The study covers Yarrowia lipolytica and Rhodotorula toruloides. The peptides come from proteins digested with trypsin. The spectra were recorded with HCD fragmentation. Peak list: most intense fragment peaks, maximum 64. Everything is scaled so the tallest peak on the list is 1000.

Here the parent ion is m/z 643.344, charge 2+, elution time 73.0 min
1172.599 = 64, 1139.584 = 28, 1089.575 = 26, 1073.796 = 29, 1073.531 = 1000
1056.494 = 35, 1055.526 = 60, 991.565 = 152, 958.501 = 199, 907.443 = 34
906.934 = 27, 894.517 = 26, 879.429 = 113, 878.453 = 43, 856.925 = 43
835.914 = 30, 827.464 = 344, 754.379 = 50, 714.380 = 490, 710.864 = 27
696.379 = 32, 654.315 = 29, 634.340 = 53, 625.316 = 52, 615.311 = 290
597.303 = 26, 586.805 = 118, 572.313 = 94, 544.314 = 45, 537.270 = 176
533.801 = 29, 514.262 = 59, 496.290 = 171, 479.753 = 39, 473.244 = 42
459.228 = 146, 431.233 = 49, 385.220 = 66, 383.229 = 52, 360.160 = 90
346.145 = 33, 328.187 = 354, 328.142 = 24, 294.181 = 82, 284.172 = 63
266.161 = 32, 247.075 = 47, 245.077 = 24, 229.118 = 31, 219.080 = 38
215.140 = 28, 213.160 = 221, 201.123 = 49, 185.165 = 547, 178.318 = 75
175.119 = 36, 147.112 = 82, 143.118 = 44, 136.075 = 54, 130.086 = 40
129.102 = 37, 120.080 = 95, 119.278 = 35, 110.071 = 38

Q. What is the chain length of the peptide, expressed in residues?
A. Residue count: 11.

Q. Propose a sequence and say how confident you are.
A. LVDMLVTETHK, 0.99

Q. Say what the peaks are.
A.
y9+: 1073.531
a2+: 185.165
y6+: 714.380
b3+: 328.187
y7+: 827.464
y5+: 615.311
b2+: 213.160
y8+: 958.501
y9++: 537.270
b4+: 459.228
y10++: 586.805
b5+: 572.313
int. DML: 360.160
y1+: 147.112
y3+: 385.220
y10+: 1172.599
y2+: 284.172
y9-H2O+: 1055.526
y4+: 514.262
precursor-H2O++: 634.340
a4+: 431.233
int. VT: 201.123
int. DM: 247.075
a5+: 544.314
y1-NH3+: 130.086
y8++: 479.753
imm H: 110.071
int. DM-CO: 219.080
y1-H2O+: 129.102
int. VDM: 346.145
y2-H2O+: 266.161
b10+: 1139.584
y5-H2O+: 597.303